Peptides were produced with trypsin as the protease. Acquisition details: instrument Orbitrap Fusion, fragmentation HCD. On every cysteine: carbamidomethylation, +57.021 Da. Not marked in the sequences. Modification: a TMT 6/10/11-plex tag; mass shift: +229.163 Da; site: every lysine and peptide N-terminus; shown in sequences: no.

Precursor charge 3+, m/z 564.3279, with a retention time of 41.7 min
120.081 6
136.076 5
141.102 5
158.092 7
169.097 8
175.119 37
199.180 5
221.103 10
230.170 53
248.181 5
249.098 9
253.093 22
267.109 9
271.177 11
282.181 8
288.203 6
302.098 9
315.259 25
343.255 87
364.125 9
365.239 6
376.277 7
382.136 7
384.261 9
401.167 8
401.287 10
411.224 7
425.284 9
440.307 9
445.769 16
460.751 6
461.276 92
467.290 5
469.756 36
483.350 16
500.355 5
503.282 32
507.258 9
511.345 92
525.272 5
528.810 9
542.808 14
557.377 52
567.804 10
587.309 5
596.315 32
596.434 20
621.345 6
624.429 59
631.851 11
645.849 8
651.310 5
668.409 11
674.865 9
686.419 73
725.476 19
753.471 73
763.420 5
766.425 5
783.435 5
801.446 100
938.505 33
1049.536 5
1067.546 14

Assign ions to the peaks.
y7 = 801.446 | b3 = 511.345 | b1 = 343.255 | b5 = 753.471 | y6 = 686.419 | b4 = 624.429 | tag ion = 230.170 | y5 = 557.377 | y1 = 175.119 | y8^2 = 469.756 | y8 = 938.505 | b9^2 = 596.315 | b7^2 = 503.282 | a1 = 315.259 | int HD = 253.093 | a4 = 596.434 | a5 = 725.476 | b6^2 = 445.769 | a3 = 483.350 | y9 = 1067.546 | y6-H2O = 668.409 | y2-NH3 = 271.177 | y3 = 401.287 | b8^2 = 567.804 | b2 = 440.307 | int EH = 267.109 | int EH-H2O = 249.098 | int EHD-H2O = 364.125 | y12^2 = 674.865 | int DEG = 302.098 | y3-NH3 = 384.261 | int DEGV = 401.167 | b10^2 = 645.849 | int PA = 169.097 | int PAL = 282.181 | y1-NH3 = 158.092 | int EHD = 382.136 | int PALE = 411.224 | y2 = 288.203 | y8-H2O^2 = 460.751 | y9-H2O = 1049.536 | y4 = 500.355 | y7-H2O = 783.435 | int PA-CO = 141.102 | b9-H2O^2 = 587.309 | y9-H2O^2 = 525.272

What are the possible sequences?
LPALEHDEGVLLR
Est. probability: 99%
Alternative assignments: n/a

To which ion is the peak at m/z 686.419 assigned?
The ion y6 gives the peak at m/z 686.419; it corresponds to the last 6 residues (EGVLLR), charge 1+.

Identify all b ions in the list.
b1, b2, b3, b4, b5, b6, b7, b8, b9 and b10.

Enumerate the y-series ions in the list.
y1, y2, y3, y4, y5, y6, y7, y8, y9 and y12.